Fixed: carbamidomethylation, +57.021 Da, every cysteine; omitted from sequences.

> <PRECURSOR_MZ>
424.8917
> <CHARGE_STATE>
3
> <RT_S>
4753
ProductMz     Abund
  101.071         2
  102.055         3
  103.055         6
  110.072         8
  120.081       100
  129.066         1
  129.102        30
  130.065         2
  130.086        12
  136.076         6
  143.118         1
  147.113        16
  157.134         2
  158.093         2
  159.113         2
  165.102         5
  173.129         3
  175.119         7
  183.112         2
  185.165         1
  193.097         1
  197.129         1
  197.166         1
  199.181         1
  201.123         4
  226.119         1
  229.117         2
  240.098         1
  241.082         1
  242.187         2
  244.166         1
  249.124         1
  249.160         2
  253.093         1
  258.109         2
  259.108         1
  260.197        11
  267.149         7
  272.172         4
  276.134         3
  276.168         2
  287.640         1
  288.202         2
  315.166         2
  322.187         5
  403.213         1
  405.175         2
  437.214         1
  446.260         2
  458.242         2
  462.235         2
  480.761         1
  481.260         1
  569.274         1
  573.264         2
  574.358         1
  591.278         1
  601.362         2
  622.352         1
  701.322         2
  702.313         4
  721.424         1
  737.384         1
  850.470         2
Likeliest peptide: FFQEFKADIK (confidence 98%)
Calculated monoisotopic mass: 1271.6550 Da
Error: -1.4 ppm
Explained intensity: 69%
Cleavages seen: 6 of 9
Protein: UBX domain-containing protein 6 (UBXN6, Q9BZV1)
Protein positions: 4-13
Organism: Homo sapiens
Observed mass: 1271.653 Da
Order not fixed by the main ion series: F1-Q3, A7-D8
Marked peaks:
| m/z | ion |
|---|---|
| 101.071 | immonium Q |
| 102.055 | immonium E |
| 120.081 | immonium F |
| 129.102 | y1-H2O |
| 130.086 | y1-NH3 |
| 147.113 | y1 |
| 201.123 | int DI-CO |
| 229.117 | int DI |
| 240.098 | int QE-H2O |
| 242.187 | y2-H2O |
| 258.109 | int QE |
| 260.197 | y2 |
| 267.149 | a2 |
| 276.134 | int FQ |
| 315.166 | int KAD |
| 405.175 | int FQE |
| 446.260 | y4 |
| 462.235 | int FKAD |
| 480.761 | y8-H2O++ |
| 481.260 | y8-H2O++ iso1 |
| 574.358 | y5 |
| 721.424 | y6 |
| 850.470 | y7 |

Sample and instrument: Organism: Homo sapiens. Conditions of this sample: material: primary fibroblasts; treatment: untreated control; extract: cytoplasmic fraction; method: LC-MS/MS data-dependent, Q Exactive, label-free. Protease used: trypsin. The peptide ions were fragmented by HCD.